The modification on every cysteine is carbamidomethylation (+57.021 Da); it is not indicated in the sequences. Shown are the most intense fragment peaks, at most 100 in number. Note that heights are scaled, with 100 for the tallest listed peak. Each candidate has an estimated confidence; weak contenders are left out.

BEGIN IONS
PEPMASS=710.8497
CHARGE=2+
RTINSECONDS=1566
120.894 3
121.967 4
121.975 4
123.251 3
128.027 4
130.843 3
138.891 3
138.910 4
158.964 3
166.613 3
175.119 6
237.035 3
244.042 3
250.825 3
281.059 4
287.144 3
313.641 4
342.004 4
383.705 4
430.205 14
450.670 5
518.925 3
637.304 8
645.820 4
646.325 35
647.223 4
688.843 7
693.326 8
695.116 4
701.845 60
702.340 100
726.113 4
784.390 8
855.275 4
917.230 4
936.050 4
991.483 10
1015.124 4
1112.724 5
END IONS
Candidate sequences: {"EGSRPKENYNAR": 0.90}
Mods: none
Formula: C58H93N21O21
Calculated monoisotopic mass: 1419.6855 Da
Error: -0.5 ppm
Cleavages seen: 4 of 11
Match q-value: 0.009
Protein match: Pre-mRNA-splicing factor ATP-dependent RNA helicase-like protein cdc28 (cdc28, Q10752)
Organism: Schizosaccharomyces pombe
Fragment annotation: 702.340 (parent-NH3++); 701.845 (parent-H2O++); 646.325 (y11++); 430.205 (b4); 991.483 (y8); 637.304 (y5); 784.390 (b7); 175.119 (y1)

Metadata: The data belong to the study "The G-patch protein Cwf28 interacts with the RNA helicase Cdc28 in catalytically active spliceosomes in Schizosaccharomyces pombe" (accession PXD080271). The analysed material came from Schizosaccharomyces pombe. Conditions of this sample: strain: h- cwf28-TAP::KanMX4; genotype: Cwf28 C-terminally TAP-tagged; material: tandem affinity purification eluate from cells; treatment: bait: Cwf28-TAP; medium: YE + 5S, 32 °C; extract: tandem affinity purification, tryptic digest. Protein digestion was performed with trypsin. Acquired on LTQ Orbitrap Elite with HCD.